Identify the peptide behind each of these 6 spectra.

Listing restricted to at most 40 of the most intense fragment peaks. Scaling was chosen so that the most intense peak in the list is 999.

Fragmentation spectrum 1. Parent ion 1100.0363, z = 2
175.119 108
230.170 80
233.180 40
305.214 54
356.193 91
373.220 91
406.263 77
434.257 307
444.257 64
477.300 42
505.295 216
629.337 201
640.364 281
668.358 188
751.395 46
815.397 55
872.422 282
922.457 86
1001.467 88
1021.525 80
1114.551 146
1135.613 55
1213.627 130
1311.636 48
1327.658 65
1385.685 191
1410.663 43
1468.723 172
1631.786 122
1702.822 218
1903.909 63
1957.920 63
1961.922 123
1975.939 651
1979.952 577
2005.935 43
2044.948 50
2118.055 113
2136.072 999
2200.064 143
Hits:
1. [TMTpro]-EAYM[Oxidation]GNVLQ[Deamidated]GGEGQAPTR (prob. 98%)
Annotation: 175.119 -> y(1)+; 305.214 -> intact tag; 356.193 -> y(3)-NH3+; 373.220 -> y(3)+; 406.263 -> a(1)+; 434.257 -> b(1)+; 444.257 -> y(4)+; 477.300 -> a(2)+; 505.295 -> b(2)+; 629.337 -> y(6)+; 640.364 -> a(3)+; 668.358 -> b(3)+; 751.395 -> b(4)-CH4SO+; 815.397 -> b(4)+; 872.422 -> b(5)+; 922.457 -> b(6)-CH4SO+; 1001.467 -> y(10)+; 1021.525 -> b(7)-CH4SO+; 1114.551 -> y(11)+; 1213.627 -> y(12)+; 1327.658 -> b(9)+

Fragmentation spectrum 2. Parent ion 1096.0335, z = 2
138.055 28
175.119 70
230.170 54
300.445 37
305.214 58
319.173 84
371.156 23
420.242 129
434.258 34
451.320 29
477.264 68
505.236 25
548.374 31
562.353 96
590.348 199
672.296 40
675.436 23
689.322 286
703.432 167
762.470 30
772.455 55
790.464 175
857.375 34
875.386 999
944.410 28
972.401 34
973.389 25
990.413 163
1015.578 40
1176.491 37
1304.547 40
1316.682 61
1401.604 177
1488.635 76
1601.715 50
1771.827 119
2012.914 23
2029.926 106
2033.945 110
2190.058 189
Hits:
1. [TMTpro]-DGLLSPGAWN[Deamidated]GEPSGEGSR (prob. 99%)
Annotation: 175.119 -> y(1)+; 305.214 -> intact tag; 319.173 -> y(3)+; 371.156 -> int. GEPS; 420.242 -> b(1)+; 477.264 -> b(2)+; 505.236 -> y(5)+; 562.353 -> a(3)+; 590.348 -> b(3)+; 672.296 -> y(7)-NH3+; 675.436 -> a(4)+; 689.322 -> y(7)+; 703.432 -> b(4)+; 762.470 -> a(5)+; 772.455 -> b(5)-H2O+; 790.464 -> b(5)+; 857.375 -> y(9)-H2O+; 875.386 -> y(9)+; 972.401 -> y(10)-H2O+; 973.389 -> y(10)-NH3+; 990.413 -> y(10)+; 1015.578 -> b(8)+; 1176.491 -> y(11)+; 1304.547 -> y(13)+; 1316.682 -> b(10)+; 1401.604 -> y(14)+; 1488.635 -> y(15)+; 1601.715 -> y(16)+; 1771.827 -> y(18)+

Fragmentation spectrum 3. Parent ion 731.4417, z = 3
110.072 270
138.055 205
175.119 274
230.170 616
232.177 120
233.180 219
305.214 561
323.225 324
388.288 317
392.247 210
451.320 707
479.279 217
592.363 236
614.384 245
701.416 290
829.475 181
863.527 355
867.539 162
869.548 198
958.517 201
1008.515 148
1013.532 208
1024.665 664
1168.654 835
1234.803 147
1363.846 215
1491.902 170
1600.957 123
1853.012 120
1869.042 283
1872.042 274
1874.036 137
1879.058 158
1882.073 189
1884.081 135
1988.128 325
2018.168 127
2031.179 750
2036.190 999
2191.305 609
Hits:
1. [TMTpro]-SSIK[TMTpro]PLEQSYK[TMTpro] (prob. 99%)
Annotation: 305.214 -> intact tag; 392.247 -> b(1)+; 451.320 -> y(1)+; 479.279 -> b(2)+; 592.363 -> b(3)+; 614.384 -> y(2)+; 701.416 -> y(3)+; 829.475 -> y(4)+; 958.517 -> y(5)+; 1024.665 -> b(4)+; 1168.654 -> y(7)+; 1234.803 -> b(6)+; 1363.846 -> b(7)+; 1491.902 -> b(8)+; 1600.957 -> y(8)+

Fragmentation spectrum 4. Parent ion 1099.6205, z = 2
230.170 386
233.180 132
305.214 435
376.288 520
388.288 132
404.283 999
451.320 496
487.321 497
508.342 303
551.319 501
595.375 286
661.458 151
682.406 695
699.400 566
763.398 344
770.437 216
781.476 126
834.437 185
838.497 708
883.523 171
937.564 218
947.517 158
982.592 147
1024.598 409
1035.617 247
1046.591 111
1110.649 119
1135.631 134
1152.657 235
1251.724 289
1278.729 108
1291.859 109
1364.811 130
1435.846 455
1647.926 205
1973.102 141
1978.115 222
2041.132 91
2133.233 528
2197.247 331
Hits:
1. [TMTpro]-VM[Oxidation]PN[Deamidated]AIVQSVGVSSGK[TMTpro] (prob. 98%)
Annotation: 305.214 -> intact tag; 376.288 -> a(1)+; 404.283 -> b(1)+; 451.320 -> y(1)+; 487.321 -> b(2)-CH4SO+; 508.342 -> y(2)+; 551.319 -> b(2)+; 595.375 -> y(3)+; 682.406 -> y(4)+; 699.400 -> b(4)-CH4SO+; 763.398 -> b(4)+; 770.437 -> b(5)-CH4SO+; 781.476 -> y(5)+; 834.437 -> b(5)+; 838.497 -> y(6)+; 883.523 -> b(6)-CH4SO+; 937.564 -> y(7)+; 947.517 -> b(6)+; 982.592 -> b(7)-CH4SO+; 1024.598 -> y(8)+; 1046.591 -> b(7)+; 1110.649 -> b(8)-CH4SO+; 1135.631 -> y(9)-NH3+; 1152.657 -> y(9)+; 1251.724 -> y(10)+; 1364.811 -> y(11)+; 1435.846 -> y(12)+; 1647.926 -> y(14)+

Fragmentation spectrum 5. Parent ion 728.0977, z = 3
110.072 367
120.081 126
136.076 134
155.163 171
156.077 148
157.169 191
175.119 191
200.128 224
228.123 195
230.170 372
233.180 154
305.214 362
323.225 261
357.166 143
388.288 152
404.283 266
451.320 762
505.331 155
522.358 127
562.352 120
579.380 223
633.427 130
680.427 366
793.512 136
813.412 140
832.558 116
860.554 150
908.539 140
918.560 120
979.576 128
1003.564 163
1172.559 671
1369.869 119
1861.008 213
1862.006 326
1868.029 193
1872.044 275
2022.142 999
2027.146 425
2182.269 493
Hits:
1. VTK[TMTpro]NITEIADLTQK[TMTpro] (prob. 90%)
Annotation: 305.214 -> intact tag; 451.320 -> y(1)+; 562.352 -> y(2)-NH3+; 579.380 -> y(2)+; 633.427 -> b(3)+; 680.427 -> y(3)+; 793.512 -> y(4)+; 832.558 -> a(5)+; 860.554 -> b(5)+; 908.539 -> y(5)+; 979.576 -> y(6)+

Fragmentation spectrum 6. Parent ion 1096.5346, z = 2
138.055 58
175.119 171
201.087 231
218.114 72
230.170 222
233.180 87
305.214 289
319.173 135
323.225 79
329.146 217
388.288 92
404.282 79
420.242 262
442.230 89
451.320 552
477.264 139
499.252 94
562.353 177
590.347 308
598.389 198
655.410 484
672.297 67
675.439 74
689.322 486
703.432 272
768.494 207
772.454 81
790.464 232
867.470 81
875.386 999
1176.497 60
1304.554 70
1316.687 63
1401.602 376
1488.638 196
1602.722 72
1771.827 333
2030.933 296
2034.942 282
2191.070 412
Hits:
1. [TMTpro]-DGLLSPGAWN[Deamidated]GEPSGEGSR as its M+1 isotope (prob. 90%)
Annotation: 175.119 -> y(1)+; 305.214 -> intact tag; 319.173 -> y(3)+; 420.242 -> b(1)+; 477.264 -> b(2)+; 562.353 -> a(3)+; 590.347 -> b(3)+; 672.297 -> y(7)-NH3+; 675.439 -> a(4)+; 689.322 -> y(7)+; 703.432 -> b(4)+; 772.454 -> b(5)-H2O+; 790.464 -> b(5)+; 875.386 -> y(9)+; 1176.497 -> y(11)+; 1304.554 -> y(13)+; 1316.687 -> b(10)+; 1401.602 -> y(14)+; 1488.638 -> y(15)+; 1771.827 -> y(18)+; 2191.070 -> p+

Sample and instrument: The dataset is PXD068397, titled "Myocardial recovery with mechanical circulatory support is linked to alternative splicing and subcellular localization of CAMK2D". Derived from Homo sapiens. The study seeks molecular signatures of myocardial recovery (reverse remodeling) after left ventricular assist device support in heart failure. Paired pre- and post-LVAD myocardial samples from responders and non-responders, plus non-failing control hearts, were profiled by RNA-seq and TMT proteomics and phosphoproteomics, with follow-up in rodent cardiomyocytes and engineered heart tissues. Proteolysis: trypsin. The experiment used Q Exactive HF-X as its mass spectrometer. Multiply charged fragments may be listed at their singly charged m/z, since the data were charge-deconvoluted.